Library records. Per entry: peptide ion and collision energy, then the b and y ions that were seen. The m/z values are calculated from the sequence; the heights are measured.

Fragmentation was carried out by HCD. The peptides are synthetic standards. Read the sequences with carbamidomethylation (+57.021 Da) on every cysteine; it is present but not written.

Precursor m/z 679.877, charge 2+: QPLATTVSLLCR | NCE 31
    (175.119; 20) <y1>
    (226.119; 4) <b2>
    (335.150; 14) <y2>
    (339.203; 10) <b3>
    (410.240; 2) <b4>
    (448.234; 18) <y3>
    (475.260; 4) <y8++>
    (561.318; 14) <y4>
    (615.847; 4) <y11++>
    (648.350; 100) <y5>
    (747.418; 48) <y6>
    (848.466; 79) <y7>
    (949.514; 85) <y8>
    (1020.551; 36) <y9>
    (1133.635; 47) <y10>
    (1230.688; 2) <y11>

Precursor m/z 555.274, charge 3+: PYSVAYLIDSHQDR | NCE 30
    (175.119; 21) <y1>
    (261.123; 39) <b2>
    (278.135; 13) <y4++>
    (290.146; 8) <y2>
    (321.651; 24) <y5++>
    (348.155; 22) <b3>
    (379.165; 17) <y6++>
    (418.204; 16) <y3>
    (435.707; 17) <y7++>
    (447.224; 8) <b4>
    (492.249; 28) <y8++>
    (518.261; 14) <b5>
    (555.263; 100) <y4>
    (573.781; 30) <y9++>
    (609.299; 56) <y10++>
    (642.295; 46) <y5>
    (658.833; 23) <y11++>
    (681.324; 27) <b6>
    (702.349; 50) <y12++>
    (757.322; 91) <y6>
    (783.881; 25) <y13++>
    (794.408; 10) <b7>
    (870.406; 72) <y7>
    (983.490; 42) <y8>
    (1146.554; 15) <y9>
    (1217.591; 16) <y10>

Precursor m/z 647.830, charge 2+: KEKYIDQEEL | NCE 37
    (132.102; 100) <y1>
    (258.145; 45) <b2>
    (261.145; 9) <y2>
    (386.240; 45) <b3>
    (389.211; 17) <b6++>
    (390.187; 8) <y3>
    (453.240; 4) <b7++>
    (517.761; 9) <b8++>
    (518.246; 6) <y4>
    (549.303; 36) <b4>
    (582.283; 6) <b9++>
    (662.387; 55) <b5>
    (777.414; 68) <b6>
    (905.473; 38) <b7>
    (1034.515; 30) <b8>
    (1037.515; 4) <y8>
    (1163.558; 11) <b9>

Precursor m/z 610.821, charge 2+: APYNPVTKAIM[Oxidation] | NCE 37
    (166.053; 63) <y1>
    (169.097; 77) <b2>
    (279.137; 23) <y2>
    (332.160; 28) <b3>
    (350.174; 9) <y3>
    (388.223; 18) <y7++>
    (436.237; 4) <b8++>
    (445.244; 2) <y8++>
    (446.203; 28) <b4>
    (471.756; 3) <b9++>
    (478.269; 29) <y4>
    (579.317; 52) <y5>
    (642.325; 5) <b6>
    (678.385; 16) <y6>
    (743.372; 3) <b7>
    (775.438; 100) <y7>
    (871.467; 9) <b8>
    (889.481; 24) <y8>
    (942.504; 12) <b9>
    (1052.544; 10) <y9>
    (1055.588; 2) <b10>

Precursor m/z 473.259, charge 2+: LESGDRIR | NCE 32
    (175.119; 33) <y1>
    (243.134; 33) <b2>
    (352.196; 100) <y6++>
    (416.717; 27) <y7++>
    (444.304; 10) <y3>
    (658.315; 22) <b6>
    (703.385; 17) <y6>

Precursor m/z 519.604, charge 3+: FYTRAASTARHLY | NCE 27
    (182.081; 19) <y1>
    (295.165; 10) <y2>
    (311.139; 4) <b2>
    (320.166; 1) <b5++>
    (355.685; 2) <b6++>
    (380.709; 4) <y6++>
    (424.225; 4) <y7++>
    (432.224; 2) <y3>
    (563.294; 17) <b10++>
    (573.312; 2) <y10++>
    (588.325; 4) <y4>
    (623.836; 70) <y11++>
    (631.823; 100) <b11++>
    (639.325; 1) <b5>
    (659.362; 6) <y5>
    (688.365; 35) <b12++>
    (705.368; 51) <y12++>
    (710.362; 4) <b6>
    (760.410; 5) <y6>
    (797.394; 2) <b7>
    (847.442; 4) <y7>

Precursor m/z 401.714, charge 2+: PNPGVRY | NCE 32
    (182.081; 2) <y1>
    (212.103; 31) <b2>
    (296.166; 12) <y5++>
    (338.182; 4) <y2>
    (437.251; 2) <y3>
    (494.272; 13) <y4>
    (591.325; 100) <y5>
    (705.368; 22) <y6>